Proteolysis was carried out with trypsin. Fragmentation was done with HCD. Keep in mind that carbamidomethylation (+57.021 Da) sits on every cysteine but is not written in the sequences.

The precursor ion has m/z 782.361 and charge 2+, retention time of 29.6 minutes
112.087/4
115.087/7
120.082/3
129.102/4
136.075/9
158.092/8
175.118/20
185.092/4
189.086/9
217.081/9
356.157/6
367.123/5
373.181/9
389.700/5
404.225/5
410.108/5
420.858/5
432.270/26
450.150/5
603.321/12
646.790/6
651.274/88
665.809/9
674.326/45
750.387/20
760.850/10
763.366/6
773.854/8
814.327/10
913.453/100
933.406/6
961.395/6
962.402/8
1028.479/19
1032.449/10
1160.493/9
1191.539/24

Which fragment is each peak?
{"175.118": "y1", "404.225": "y3", "603.321": "y5", "750.387": "y6", "913.453": "y7", "1028.479": "y8", "1191.539": "y9", "674.326": "y10 2+", "217.081": "b2", "373.181": "b3", "651.274": "b5", "814.327": "b6", "961.395": "b7", "1032.449": "b8", "1160.493": "b9", "158.092": "y1-NH3", "665.809": "y10-NH3 2+", "356.157": "b3-NH3", "189.086": "a2", "933.406": "a7", "773.854": "precursor-NH3 2+", "112.087": "immonium R-NH3", "120.082": "immonium F", "136.075": "immonium Y"}

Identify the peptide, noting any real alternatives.
SERYDYFAQQTR
Probability correct: 99%

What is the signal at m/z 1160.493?
m/z 1160.493, ion b9, the first 9 residues (SERYDYFAQ), charge 1+.